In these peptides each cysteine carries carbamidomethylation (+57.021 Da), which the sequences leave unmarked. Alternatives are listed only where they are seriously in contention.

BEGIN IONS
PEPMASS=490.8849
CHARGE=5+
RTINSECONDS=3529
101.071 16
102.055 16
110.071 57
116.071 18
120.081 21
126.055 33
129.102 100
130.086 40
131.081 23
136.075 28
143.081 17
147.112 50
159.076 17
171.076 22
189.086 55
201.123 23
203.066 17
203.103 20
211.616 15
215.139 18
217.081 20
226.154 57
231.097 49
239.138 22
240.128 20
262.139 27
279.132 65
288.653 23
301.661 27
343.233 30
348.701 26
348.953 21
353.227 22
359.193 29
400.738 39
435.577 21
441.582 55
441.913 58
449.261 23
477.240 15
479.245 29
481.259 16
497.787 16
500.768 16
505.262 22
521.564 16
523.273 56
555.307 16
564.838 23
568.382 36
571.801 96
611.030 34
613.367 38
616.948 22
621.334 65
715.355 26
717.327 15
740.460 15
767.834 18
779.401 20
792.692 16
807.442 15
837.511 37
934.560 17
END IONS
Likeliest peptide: RAHGTPPPVSPKPPPPPTAPKPVK
Conf.: confident
Also possible: n/a
Modifications: none; Molecular formula: C114H184N32O28; Calculated monoisotopic mass: 2449.3958 Da; Share of listed intensity explained: 42%; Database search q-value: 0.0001; Protein: Caskin-1 (CASKIN1, Q8WXD9); Residues: 1262-1285
Marked peaks: 110.071 -> Imm-H; 129.102 -> y1-H2O; 130.086 -> y1-NH3; 147.112 -> y1; 203.103 -> b4-NH3(2+); 211.616 -> b4(2+); 262.139 -> b5(2+); 301.661 -> b6-H2O(2+); 343.233 -> y3; 359.193 -> b7(2+); 441.582 -> b13(3+); 441.913 -> b13(3+) iso1; 500.768 -> b10(2+); 505.262 -> b5-H2O; 523.273 -> b5; 564.838 -> y11(2+); 568.382 -> y5; 611.030 -> y18(3+); 613.367 -> y12(2+); 740.460 -> y7; 807.442 -> b16(2+); 837.511 -> y8; 934.560 -> y9

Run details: Species: Homo sapiens. Recorded for this sample: material: brain; extract: sarkosyl-insoluble fraction; method: label-free LC-MS/MS, Q Exactive Plus. Proteolysis was carried out with trypsin. Which fragmentation method? HCD.